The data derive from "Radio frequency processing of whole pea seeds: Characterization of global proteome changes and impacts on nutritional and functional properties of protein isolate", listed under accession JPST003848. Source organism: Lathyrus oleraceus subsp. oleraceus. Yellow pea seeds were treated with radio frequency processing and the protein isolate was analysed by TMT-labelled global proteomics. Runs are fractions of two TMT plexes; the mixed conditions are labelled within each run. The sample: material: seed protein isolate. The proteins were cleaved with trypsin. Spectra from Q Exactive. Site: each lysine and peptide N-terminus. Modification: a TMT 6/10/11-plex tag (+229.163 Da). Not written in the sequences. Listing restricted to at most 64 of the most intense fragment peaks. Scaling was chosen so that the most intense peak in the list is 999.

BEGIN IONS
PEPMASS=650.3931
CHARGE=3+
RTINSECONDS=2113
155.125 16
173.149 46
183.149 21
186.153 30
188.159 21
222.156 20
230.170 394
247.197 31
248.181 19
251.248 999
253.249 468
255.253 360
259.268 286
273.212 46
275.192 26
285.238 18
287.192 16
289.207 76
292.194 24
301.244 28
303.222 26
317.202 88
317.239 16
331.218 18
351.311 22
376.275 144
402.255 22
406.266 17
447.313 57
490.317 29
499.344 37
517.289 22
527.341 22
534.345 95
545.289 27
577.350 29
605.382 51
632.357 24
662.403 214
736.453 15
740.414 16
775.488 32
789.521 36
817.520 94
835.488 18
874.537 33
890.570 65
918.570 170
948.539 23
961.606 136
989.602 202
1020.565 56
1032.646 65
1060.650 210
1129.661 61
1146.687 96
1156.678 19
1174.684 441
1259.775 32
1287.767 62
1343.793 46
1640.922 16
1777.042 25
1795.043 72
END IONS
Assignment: TKETAANIGASAK (near certain)
Monoisotopic mass: 1948.1562 Da
Mass error: +0.7 ppm
Matched intensity: 45%
Bond coverage: 11 of 12
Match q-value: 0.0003
Protein: Late embryogenesis abundant group 1 protein (A0A8J9T0C6)
Taxon: Lathyrus oleraceus
Fragment annotation: y1 at 376.275, y2 at 447.313, y3 at 534.345, y4 at 605.382, y5 at 662.403, y6 at 775.488, b1 at 331.218, b3 at 817.520, b4 at 918.570, b5 at 989.602, b6 at 1060.650, b7 at 1174.684, b8 at 1287.767, b7-H2O at 1156.678, a1 at 303.222, a3 at 789.521, a4 at 890.570, a5 at 961.606, a6 at 1032.646, a7 at 1146.687, a8 at 1259.775, tag ion at 230.170